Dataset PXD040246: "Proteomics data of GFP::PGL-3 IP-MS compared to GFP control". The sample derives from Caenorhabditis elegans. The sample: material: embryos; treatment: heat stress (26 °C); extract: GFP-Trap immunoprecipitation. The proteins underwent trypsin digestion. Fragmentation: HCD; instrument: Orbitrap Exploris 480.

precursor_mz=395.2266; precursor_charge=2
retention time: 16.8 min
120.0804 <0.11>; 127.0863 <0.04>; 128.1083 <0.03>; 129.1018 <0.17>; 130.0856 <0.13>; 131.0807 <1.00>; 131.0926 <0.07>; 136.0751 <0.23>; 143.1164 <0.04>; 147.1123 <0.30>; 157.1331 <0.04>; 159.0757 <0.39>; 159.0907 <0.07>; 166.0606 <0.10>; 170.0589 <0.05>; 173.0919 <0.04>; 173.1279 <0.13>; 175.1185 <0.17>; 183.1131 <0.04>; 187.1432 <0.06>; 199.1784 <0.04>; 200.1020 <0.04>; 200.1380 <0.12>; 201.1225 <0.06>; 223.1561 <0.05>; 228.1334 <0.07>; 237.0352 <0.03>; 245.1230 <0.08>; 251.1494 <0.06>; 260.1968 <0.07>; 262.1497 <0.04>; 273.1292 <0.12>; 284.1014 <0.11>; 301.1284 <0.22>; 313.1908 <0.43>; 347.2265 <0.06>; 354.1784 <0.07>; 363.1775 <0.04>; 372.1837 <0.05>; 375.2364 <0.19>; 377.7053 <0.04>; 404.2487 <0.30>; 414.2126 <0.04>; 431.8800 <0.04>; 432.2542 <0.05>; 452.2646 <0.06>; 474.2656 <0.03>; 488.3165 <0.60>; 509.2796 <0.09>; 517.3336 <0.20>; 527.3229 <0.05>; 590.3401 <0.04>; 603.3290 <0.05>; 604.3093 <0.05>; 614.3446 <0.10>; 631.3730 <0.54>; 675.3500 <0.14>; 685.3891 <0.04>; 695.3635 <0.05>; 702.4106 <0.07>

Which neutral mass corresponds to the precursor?
With 1.00728 as the proton mass, (m/z − 1.00728) × 2 = 788.439 Da.

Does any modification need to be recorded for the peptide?
No modifications to list.

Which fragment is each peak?
  129.10 y1-H2O
  130.09 y1-NH3
  131.08 a2
  147.11 y1
  159.08 b2
  173.13 int. SI-CO
  183.11 int. SI-H2O
  200.14 int. NI-CO
  201.12 int. SI
  228.13 int. NI
  245.12 a3
  260.20 y2
  347.23 y3
  372.18 int. NIGS
  404.25 y4
  517.33 y5
  614.34 y6-NH3
  631.37 y6
  685.39 y7-NH3
  702.41 y7

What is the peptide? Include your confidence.
SANIGSIK
Certainty: firm, 99%

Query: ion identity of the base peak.
Peak at m/z 131.0807, assigned a2: the first 2 residues (SA), charge 1+, minus CO.

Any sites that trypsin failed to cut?
No, none.

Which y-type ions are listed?
y1, y2, y3, y4, y5, y6 and y7.